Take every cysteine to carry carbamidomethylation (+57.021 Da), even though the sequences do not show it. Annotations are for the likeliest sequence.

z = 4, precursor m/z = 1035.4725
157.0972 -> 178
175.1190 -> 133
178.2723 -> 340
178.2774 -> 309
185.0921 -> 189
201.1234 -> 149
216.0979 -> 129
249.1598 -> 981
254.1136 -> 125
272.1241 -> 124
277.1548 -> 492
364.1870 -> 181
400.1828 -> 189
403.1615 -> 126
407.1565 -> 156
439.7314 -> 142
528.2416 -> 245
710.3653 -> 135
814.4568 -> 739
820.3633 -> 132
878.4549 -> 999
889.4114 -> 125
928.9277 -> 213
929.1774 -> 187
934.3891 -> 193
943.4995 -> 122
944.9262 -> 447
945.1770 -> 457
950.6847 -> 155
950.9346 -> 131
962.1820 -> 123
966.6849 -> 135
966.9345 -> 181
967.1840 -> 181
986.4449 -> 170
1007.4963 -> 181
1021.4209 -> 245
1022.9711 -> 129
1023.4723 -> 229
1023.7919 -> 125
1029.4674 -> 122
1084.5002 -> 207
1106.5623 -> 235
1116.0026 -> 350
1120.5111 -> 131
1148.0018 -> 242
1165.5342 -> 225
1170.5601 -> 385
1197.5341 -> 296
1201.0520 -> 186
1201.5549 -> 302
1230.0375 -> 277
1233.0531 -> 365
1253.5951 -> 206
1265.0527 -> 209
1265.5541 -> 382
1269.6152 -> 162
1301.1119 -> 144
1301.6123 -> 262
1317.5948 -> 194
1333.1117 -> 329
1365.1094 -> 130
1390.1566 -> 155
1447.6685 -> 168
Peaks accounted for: 175.1190 -> y1, 710.3653 -> y6, 878.4549 -> y8, 439.7314 -> y8^2, 1007.4963 -> y9, 1170.5601 -> y10, 1301.6123 -> y11, 986.4449 -> y16^2, 1148.0018 -> y19^2, 1265.0527 -> y21^2, 1365.1094 -> y23^2, 277.1548 -> b2, 364.1870 -> b3, 1084.5002 -> b19^2, 814.4568 -> y8-64, 943.4995 -> y9-64, 1106.5623 -> y10-64, 1116.0026 -> y19-64^2, 1233.0531 -> y21-64^2, 1333.1117 -> y23-64^2, 249.1598 -> a2, 254.1136 -> int(SPS-18), 272.1241 -> int(SPS), 400.1828 -> int(PSSQ), 407.1565 -> int(YQD), 528.2416 -> int(PSSQQ), 1265.5541 -> y21^2 isotope
Proposed peptide: LYSPSSQQYQDISIAYGEHLM[Dioxidation]QEHMYEPAGLM[Oxidation]FAR
Estimated confidence: 35%

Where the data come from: The peptides result from digestion with trypsin. The mass spectrometer was Orbitrap Fusion Lumos.